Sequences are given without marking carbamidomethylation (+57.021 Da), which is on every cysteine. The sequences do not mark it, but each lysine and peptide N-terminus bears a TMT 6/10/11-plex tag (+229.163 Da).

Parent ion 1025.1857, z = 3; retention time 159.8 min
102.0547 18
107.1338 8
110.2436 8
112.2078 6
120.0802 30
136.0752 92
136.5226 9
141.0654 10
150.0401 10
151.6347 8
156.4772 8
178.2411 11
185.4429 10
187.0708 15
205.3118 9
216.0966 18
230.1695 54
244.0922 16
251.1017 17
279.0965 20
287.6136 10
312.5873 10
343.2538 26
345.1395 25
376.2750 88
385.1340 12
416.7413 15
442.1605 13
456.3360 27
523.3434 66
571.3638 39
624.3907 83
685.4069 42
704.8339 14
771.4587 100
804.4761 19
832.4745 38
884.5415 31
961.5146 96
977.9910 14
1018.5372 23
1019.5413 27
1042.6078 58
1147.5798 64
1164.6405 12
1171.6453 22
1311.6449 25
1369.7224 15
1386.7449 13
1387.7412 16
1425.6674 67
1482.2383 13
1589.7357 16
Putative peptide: LIDNFEGEYDYVTNEGTLFTFK 0.99
Mods: only the fixed ones | Molecular formula: C137[13C]8H211N27[15N]2O44 | Monoisotopic mass: 3072.5374 Da | Precursor mass error: -0.7 ppm | Matched intensity: 84% | Bonds covered: 17 of 21 | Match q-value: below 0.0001 | Protein: Prolyl endopeptidase (PREP, A0ABI7VX42) | Observed mass: 3072.535 Da | Order not shown by the fragments: Y9-D10, Y11-V12, T13-N14, G16-T17
Annotation: 771.4587 is y4+, 961.5146 is b6+, 136.0752 is imm Y, 376.2750 is y1+, 624.3907 is y3+, 1425.6674 is b10+, 523.3434 is y2+, 1147.5798 is b8+, 1042.6078 is y7+, 230.1695 is intact tag, 685.4069 is b4+, 571.3638 is b3+, 832.4745 is b5+, 884.5415 is y5+, 120.0802 is imm F, 456.3360 is b2+, 1019.5413 is b7+ 13C, 343.2538 is b1+, 345.1395 is int. TNE, 1018.5372 is b7+, 1171.6453 is y8+, 279.0965 is int. YD, 804.4761 is a5+, 216.0966 is int. TN, 102.0547 is imm E, 251.1017 is int. YD-CO, 1387.7412 is y10+ 13C, 244.0922 is int. NE, 187.0708 is int. EG, 1369.7224 is y10-NH3+, 1386.7449 is y10+, 442.1605 is int. YDY

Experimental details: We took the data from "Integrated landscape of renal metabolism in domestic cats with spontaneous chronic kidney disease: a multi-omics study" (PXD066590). Sample: Felis catus. Conditions of this sample: material: kidney cortex. Digestion: trypsin. Mass spectrometer: Orbitrap Fusion Lumos.